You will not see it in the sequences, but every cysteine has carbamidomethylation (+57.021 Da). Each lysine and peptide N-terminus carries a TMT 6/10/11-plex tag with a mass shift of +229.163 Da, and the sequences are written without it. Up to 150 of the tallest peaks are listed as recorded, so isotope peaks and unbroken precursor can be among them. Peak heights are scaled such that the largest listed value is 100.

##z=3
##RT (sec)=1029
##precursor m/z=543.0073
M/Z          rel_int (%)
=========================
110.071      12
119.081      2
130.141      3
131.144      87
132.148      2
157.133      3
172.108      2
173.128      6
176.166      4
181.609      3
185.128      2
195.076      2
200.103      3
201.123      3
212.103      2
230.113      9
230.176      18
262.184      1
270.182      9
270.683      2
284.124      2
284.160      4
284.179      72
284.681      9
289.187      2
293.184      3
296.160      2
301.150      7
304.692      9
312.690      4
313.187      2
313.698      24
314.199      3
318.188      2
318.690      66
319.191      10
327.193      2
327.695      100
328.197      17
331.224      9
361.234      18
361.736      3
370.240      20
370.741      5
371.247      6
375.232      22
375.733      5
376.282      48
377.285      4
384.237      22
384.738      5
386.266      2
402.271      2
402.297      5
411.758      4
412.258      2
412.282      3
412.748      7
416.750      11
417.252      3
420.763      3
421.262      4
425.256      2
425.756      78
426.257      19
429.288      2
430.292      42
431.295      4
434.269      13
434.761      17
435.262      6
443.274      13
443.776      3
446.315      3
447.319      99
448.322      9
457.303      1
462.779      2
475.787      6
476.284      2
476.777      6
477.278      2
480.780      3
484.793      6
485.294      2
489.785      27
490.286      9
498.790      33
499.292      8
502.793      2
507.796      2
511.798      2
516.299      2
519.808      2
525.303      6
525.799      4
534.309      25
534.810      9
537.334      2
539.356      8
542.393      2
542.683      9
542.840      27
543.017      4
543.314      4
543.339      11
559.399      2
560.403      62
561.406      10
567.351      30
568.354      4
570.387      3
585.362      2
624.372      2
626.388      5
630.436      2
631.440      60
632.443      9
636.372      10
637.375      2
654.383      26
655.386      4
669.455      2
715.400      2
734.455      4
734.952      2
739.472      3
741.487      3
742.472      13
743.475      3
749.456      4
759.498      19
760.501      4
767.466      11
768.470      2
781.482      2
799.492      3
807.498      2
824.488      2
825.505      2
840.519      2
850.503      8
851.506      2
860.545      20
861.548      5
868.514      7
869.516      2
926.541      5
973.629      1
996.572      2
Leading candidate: TVHSLTQALAK
Confidence in the match: very strong
PTMs: only the fixed ones
Elemental formula: C67[13C]8H129N17[15N]2O20
Calculated mass: 1625.9870 Da
Matched intensity: 78%
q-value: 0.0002
Source protein: Aspartate carbamoyltransferase catalytic subunit (pyrB, P0A788)
Neutral mass: 1626.000 Da
Order not fixed by the main ion series: none
Explained peaks:
m/z 327.695: b4(2+)
m/z 447.319: y2
m/z 131.144: reporter
m/z 425.756: b6-H2O(2+)
m/z 284.179: b3(2+)
m/z 318.690: b4-H2O(2+)
m/z 560.403: y3
m/z 631.440: y4
m/z 376.282: y1
m/z 430.292: b2
m/z 498.790: b7(2+)
m/z 567.351: b3
m/z 489.785: b7-H2O(2+)
m/z 654.383: b4
m/z 534.309: b8(2+)
m/z 375.232: b5-H2O(2+)
m/z 384.237: b5(2+)
m/z 860.545: y6
m/z 759.498: y5
m/z 426.257: b6-H2O(2+) 13C
m/z 434.761: b6(2+)
m/z 328.197: b4(2+) 13C
m/z 742.472: y5-NH3
m/z 110.071: imm H
m/z 767.466: b5
m/z 636.372: b4-H2O
m/z 319.191: b4-H2O(2+) 13C
m/z 561.406: y3 13C
m/z 230.113: int TQ
m/z 331.224: b1
m/z 534.810: b8(2+) 13C
m/z 284.681: b3(2+) 13C
m/z 490.286: b7-H2O(2+) 13C
m/z 448.322: y2 13C
m/z 632.443: y4 13C
m/z 499.292: b7(2+) 13C
m/z 850.503: b6-H2O
m/z 539.356: a3
m/z 868.514: b6
m/z 301.150: int TQA
m/z 435.262: b6(2+) 13C
m/z 525.303: b8-H2O(2+)
m/z 173.128: int SL-CO
m/z 384.738: b5(2+) 13C
m/z 402.297: a2
m/z 861.548: y6 13C
m/z 626.388: a4
m/z 375.733: b5-H2O(2+) 13C
m/z 431.295: b2 13C
m/z 749.456: b5-H2O
m/z 568.354: b3 13C
m/z 655.386: b4 13C
m/z 377.285: y1 13C
m/z 760.501: y5 13C
m/z 743.475: y5-NH3 13C
m/z 130.141: reporter
m/z 201.123: int SL
m/z 739.472: a5
m/z 200.103: int QA
m/z 157.133: int AL-CO
m/z 412.282: b2-H2O
m/z 851.506: b6-H2O 13C
m/z 768.470: b5 13C
m/z 132.148: reporter 13C
m/z 869.516: b6 13C
m/z 996.572: b7
m/z 313.187: int QAL
m/z 185.128: int AL
m/z 172.108: int QA-CO
m/z 212.103: int TQ-H2O
m/z 637.375: b4-H2O 13C
m/z 840.519: a6
m/z 537.334: prec-NH3(3+)
m/z 542.393: y3-H2O
m/z 973.629: y7

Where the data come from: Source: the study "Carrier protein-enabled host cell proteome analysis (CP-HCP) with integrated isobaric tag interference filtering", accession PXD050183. Material from Escherichia coli was analysed. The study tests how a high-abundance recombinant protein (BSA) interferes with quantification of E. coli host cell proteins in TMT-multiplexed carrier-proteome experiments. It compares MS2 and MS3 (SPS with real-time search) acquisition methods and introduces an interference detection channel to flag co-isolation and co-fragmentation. Recorded for this sample: strain: DH5-alpha; material: cell lysate digest; medium: LB broth. Digestion of the proteins employed trypsin. Acquisition: HCD on Orbitrap Fusion.